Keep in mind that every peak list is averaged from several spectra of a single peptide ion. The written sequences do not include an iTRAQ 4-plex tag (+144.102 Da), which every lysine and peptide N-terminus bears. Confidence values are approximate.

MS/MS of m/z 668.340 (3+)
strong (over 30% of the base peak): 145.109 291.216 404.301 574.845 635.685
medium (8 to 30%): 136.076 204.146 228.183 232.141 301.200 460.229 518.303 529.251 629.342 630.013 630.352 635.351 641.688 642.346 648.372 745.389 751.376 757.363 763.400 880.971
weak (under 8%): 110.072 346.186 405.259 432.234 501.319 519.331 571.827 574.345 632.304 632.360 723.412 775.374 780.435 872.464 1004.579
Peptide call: SNNS[Phospho]IDLKDEDIK (99%)
Theoretical neutral mass: 2001.9985 Da
Share of listed intensity explained: 81%
Bond coverage: 11 of 12
Order not shown by the fragments: S4-I5
Matched peaks: 404.301 y(2); 291.216 y(1); 574.845 y(7) 2+; 635.685 p-H3PO4 3+; 145.109 cleaved tag; 757.363 b(6)-H3PO4; 529.251 b(4)-H3PO4; 745.389 y(5)-H2O; 460.229 b(3); 751.376 b(11)-H3PO4 2+; 763.400 y(5); 630.352 y(4)-H2O; 648.372 y(4); 232.141 b(1); 518.303 y(6) 2+; 629.342 b(9)-H3PO4 2+; 204.146 a(1); 346.186 b(2); 501.319 y(3)-H2O; 519.331 y(3); 723.412 y(10)-H3PO4 2+; 632.360 y(8) 2+; 632.304 int KDED; 571.827 b(8)-H3PO4 2+; 432.234 a(3); 780.435 y(11)-H3PO4 2+

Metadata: Species of origin: Plasmodium falciparum. Fragmentation used: HCD.